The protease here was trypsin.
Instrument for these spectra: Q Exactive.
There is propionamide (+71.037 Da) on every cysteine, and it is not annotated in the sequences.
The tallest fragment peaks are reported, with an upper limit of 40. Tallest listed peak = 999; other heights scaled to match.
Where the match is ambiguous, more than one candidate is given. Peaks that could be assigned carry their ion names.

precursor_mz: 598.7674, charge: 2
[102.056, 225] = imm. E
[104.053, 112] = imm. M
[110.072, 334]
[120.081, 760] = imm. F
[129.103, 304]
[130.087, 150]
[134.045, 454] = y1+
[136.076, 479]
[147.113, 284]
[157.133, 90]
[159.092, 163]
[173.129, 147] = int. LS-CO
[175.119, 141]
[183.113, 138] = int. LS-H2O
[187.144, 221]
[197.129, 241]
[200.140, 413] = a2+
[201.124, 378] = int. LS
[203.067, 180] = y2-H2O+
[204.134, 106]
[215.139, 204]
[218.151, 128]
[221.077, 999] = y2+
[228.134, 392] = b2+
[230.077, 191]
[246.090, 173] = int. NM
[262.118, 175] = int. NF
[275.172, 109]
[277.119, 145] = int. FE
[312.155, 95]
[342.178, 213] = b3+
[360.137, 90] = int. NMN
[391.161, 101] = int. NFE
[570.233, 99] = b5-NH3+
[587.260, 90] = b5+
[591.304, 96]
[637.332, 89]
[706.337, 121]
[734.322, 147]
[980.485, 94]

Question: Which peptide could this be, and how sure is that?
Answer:
1) NLNMNFELSD | very high